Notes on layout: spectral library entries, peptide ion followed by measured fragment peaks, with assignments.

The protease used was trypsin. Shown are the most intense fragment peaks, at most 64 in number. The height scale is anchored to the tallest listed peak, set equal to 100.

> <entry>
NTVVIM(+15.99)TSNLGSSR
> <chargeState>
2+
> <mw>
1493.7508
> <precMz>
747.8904
# mass	Abundance	Ion
283.188	11.1
297.163	8.4
349.179	4.6	y3
368.234	9.5
381.701	2.3
406.216	10.2
414.233	22.4	b4
433.183	8.2
456.302	7.6
512.695	7.5
600.231	7.5
603.844	3.1
615.740	2.6
615.903	5.3
626.605	7.7
631.341	7.2	y12-H2O++
633.328	2.3	y6
640.843	15.9
640.871	1.3
643.313	5.4
648.355	7.2
656.296	2.9
659.306	7.1
691.916	12.6
707.357	10.7
717.351	6.8
718.051	8.1
720.363	41.6	y7
724.370	4.8
731.386	7.1
743.509	2.5
760.305	7.7
804.407	7.2
820.960	5.2
821.359	8.8
821.412	40.1	y8
822.054	1.8
822.108	3.7
824.416	7.4
879.430	9.8
904.457	17.3
913.440	7.8
951.393	6.1
952.435	10.0
954.426	9.3
968.450	72.4	y9
968.478	1.3
1017.537	8.8
1064.504	2.4	y10-NH3
1081.479	7.4
1081.523	100.0	y10
1084.908	5.0
1116.593	22.1	y11-CH4SO
1116.623	5.4
1117.578	5.6
1162.598	10.6	y11-H2O
1180.601	45.0	y11
1181.590	13.0
1183.608	12.4
1198.531	4.9
1198.639	7.2
1256.598	5.1
1279.615	1.5
1279.662	5.6	y12
Estimated probability: 99%